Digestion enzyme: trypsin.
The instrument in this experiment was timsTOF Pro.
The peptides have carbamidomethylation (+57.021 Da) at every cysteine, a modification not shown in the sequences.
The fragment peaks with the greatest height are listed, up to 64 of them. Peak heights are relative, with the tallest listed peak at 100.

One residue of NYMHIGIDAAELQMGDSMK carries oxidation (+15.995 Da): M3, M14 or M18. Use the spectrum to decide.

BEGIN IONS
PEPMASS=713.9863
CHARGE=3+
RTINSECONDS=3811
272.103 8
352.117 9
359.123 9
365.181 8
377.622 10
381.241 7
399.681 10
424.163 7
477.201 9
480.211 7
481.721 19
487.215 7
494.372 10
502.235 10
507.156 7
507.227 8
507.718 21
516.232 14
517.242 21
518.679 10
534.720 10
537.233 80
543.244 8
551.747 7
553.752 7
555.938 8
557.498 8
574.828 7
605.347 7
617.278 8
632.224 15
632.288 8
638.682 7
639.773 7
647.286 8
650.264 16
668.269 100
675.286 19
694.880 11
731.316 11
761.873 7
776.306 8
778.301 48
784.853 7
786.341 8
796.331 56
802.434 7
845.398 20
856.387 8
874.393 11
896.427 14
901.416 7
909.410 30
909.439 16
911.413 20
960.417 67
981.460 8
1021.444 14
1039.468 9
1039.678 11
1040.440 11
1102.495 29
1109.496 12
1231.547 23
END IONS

Judged by y6 at 668.269, y7 at 796.331 and b8 at 960.417, the fit is to M3 and not to M14. M3 accounts for y5 at 537.233, y6 at 668.269 and b8 at 960.417, which M18 cannot do. Position of the modification: M3. Written out: NYM[Oxidation]HIGIDAAELQMGDSMK.

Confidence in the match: firm, 99%
Assigned peaks: 365.181 y3, 480.211 y4, 502.235 internal ELQM, 507.227 b9-H2O^2, 507.718 b9-NH3^2, 516.232 b9^2, 537.233 y5, 543.244 b10-NH3^2, 551.747 b10^2, 639.773 y12-NH3^2, 650.264 y6-H2O, 668.269 y6, 675.286 b5, 796.331 y7, 845.398 b7, 896.427 b8-CH4SO, 909.410 y8, 960.417 b8, 1021.444 y9-NH3, 1102.495 b10, 1109.496 y10, 1231.547 b11